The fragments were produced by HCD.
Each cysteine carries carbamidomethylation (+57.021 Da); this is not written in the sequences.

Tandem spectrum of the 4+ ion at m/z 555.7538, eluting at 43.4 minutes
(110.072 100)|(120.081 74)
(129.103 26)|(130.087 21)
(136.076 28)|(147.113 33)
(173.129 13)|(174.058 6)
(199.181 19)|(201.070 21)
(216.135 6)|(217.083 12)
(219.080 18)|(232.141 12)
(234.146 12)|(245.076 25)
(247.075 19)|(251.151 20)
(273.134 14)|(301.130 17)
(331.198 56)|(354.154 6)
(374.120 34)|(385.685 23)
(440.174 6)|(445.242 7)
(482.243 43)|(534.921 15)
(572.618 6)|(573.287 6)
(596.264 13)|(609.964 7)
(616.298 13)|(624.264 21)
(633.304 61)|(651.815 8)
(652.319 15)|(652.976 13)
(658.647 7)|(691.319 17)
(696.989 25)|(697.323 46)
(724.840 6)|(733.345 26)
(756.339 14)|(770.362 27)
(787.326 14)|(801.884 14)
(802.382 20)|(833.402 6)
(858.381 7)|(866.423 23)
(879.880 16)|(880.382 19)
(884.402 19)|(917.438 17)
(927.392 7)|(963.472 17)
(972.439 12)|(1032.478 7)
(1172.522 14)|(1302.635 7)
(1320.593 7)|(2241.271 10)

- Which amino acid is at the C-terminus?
  Residue: lysine (K).

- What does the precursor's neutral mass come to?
  That works out to 2218.986 Da: (m/z − 1.00728) × 4.

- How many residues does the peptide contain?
  19 amino acid residues.

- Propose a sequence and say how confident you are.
  MDEELHYASLNFHGMNPSK
Est. probability: 99%

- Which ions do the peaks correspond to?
  110.07 [imm(H)], 120.08 [imm(F)], 129.10 [y1-H2O], 130.09 [y1-NH3], 136.08 [imm(Y)], 147.11 [y1], 216.14 [y2-H2O], 217.08 [DE-CO internal], 219.08 [a2], 234.15 [y2], 245.08 [DE internal], 247.08 [b2], 251.15 [LH internal], 273.13 [HY-CO internal], 301.13 [HY internal], 331.20 [y3], 374.12 [DEE internal], 385.69 [y7^2], 440.17 [HGMN internal], 445.24 [y4], 534.92 [y14^3], 572.62 [y15^3], 616.30 [y11^2], 633.30 [y6], 651.82 [y12^2], 658.65 [y17^3], 696.99 [y18^3], 697.32 [y18^3 M+1], 724.84 [y13-NH3^2], 733.35 [y13^2], 770.36 [y7], 801.88 [y14^2], 802.38 [y14^2 M+1], 879.88 [b15-NH3^2], 880.38 [b15-NH3^2 M+1], 917.44 [y8], 1302.64 [y12]

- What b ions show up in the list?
  b2.

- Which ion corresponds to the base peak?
  The peak at m/z 110.072 is assigned to imm(H), which represents the immonium ion of histidine.

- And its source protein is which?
  Myeloid cell surface antigen CD33 (CD33, P20138), residues 334 to 352.